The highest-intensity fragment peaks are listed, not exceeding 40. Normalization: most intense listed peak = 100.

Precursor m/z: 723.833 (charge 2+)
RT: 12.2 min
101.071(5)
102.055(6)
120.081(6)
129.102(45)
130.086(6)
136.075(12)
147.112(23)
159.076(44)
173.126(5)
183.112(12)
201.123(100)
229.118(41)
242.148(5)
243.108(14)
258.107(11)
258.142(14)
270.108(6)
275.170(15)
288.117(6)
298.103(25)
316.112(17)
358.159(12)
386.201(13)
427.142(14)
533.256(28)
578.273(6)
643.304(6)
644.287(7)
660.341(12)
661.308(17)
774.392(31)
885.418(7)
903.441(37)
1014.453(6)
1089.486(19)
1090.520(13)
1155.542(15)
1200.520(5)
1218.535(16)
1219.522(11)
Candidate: DLEE[Carbamidomethyl]ELQEEQK
Estimated confidence: fair, 75%
Other candidates: none in contention
Assignments: 147.11 = y1, 275.17 = y2, 533.26 = y4, 661.31 = y5, 774.39 = y6, 903.44 = y7, 1089.49 = y8, 1218.54 = y9, 229.12 = b2, 358.16 = b3, 129.10 = y1-H2O, 130.09 = y1-NH3, 258.14 = y2-NH3, 386.20 = y3-H2O, 643.30 = y5-H2O, 644.29 = y5-NH3, 885.42 = y7-H2O, 1200.52 = y9-H2O, 201.12 = a2, 242.15 = int LQ, 258.11 = int QE, 288.12 = int EE[Carbamidomethyl]-CO, 298.10 = int EE[Carbamidomethyl]-H2O, 316.11 = int EE[Carbamidomethyl], 101.07 = imm(Q), 102.06 = imm(E)

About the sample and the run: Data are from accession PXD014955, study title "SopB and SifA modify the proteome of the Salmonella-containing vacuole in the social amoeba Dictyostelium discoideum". Organisms in this study: Dictyostelium discoideum and Salmonella enterica subsp. enterica serovar Typhimurium str. 14028S. The sample: fraction: gel slice 2. Proteins were digested with trypsin. For these measurements the instrument was Q Exactive and fragmentation was done by HCD.